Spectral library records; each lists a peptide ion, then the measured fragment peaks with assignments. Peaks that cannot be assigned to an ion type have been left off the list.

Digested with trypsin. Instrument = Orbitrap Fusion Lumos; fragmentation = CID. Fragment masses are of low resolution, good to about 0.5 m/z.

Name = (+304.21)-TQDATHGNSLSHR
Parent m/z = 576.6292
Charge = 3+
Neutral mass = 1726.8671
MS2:
454.50, 33 "y8^2"
471.00, 8 "b6-H2O^2"
479.92, 12 "b6^2"
508.46, 12 "b7^2"
517.21, 9 "b2-NH3"
531.47, 13 "y10-H2O^2"
534.32, 100 "b2"
540.50, 33 "y10^2"
571.02, 60 "precursor-H2O^3"
599.41, 6 "y5"
608.89, 5 "b9^2"
649.38, 30 "b3"
650.40, 9 "b3 M+1"
713.38, 8 "y6"
714.42, 5 "y6 M+1"
720.39, 7 "b4"
768.68, 9 "b12-H2O^2"
770.41, 29 "y7"
771.36, 14 "y7 M+1"
777.67, 13 "b12^2"
803.49, 5 "b5-H2O"
821.45, 20 "b5"
822.52, 10 "b5 M+1"
907.44, 5 "y8"
Chance of being right: 99%

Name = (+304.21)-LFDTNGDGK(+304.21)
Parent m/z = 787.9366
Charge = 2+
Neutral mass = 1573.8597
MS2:
418.32, 18 "b1"
451.31, 16 "y1"
508.37, 57 "y2"
565.39, 8 "b2"
680.41, 56 "y4 or b3"
779.11, 100 "precursor-H2O^2"
895.55, 60 "y6 or b5"
1010.48, 11 "y7"
1067.58, 81 "b7"
1157.58, 30 "y8"
Chance of being right: 99%

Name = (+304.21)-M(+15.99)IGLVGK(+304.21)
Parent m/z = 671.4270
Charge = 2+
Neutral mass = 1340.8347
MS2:
451.38, 17 "y1"
452.32, 27 "b1"
508.38, 97 "y2"
565.37, 29 "b2"
607.48, 48 "y3"
662.55, 100 "precursor-H2O^2"
735.47, 27 "b4"
777.58, 50 "y5"
834.56, 54 "b5"
890.60, 38 "y6"
Chance of being right: 99%

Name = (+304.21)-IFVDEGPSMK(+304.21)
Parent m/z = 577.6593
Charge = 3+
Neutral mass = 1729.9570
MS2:
383.89, 53 "y4^2"
403.38, 9 "y5-H2O^2"
412.39, 22 "y5^2"
451.39, 89 "y1"
452.39, 9 "y1 M+1"
454.92, 4 "b5^2"
476.73, 9 "y6^2"
483.34, 9 "b6^2"
534.33, 5 "y7^2"
566.39, 41 "b8-H2O^2"
571.73, 22 "precursor-H2O^3"
582.39, 14 "y2"
583.37, 4 "y2 M+1"
632.06, 100 "b9-H2O^2"
640.83, 27 "b9^2"
664.45, 9 "b3"
669.40, 4 "y3"
748.42, 2 "y4-H2O"
766.47, 6 "y4"
779.48, 11 "b4"
780.51, 3 "b4 M+1"
908.53, 17 "b5"
909.49, 7 "b5 M+1"
965.54, 35 "b6"
966.51, 11 "b6 M+1"
1131.63, 5 "b8-H2O"
Chance of being right: 99%

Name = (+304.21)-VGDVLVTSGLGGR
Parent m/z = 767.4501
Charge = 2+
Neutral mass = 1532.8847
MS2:
376.31, 14 "a1"
404.33, 31 "b1"
576.36, 83 "b3"
577.39, 11 "b3 M+1"
647.39, 23 "y7"
675.31, 33 "b4"
746.56, 32 "y8"
758.51, 76 "precursor-H2O^2"
788.49, 23 "b5"
859.52, 20 "y9"
887.59, 23 "b6"
958.62, 100 "y10"
959.55, 14 "y10 M+1"
988.60, 11 "b7"
1130.67, 80 "y12"
1131.61, 10 "y12 M+1"
Chance of being right: 99%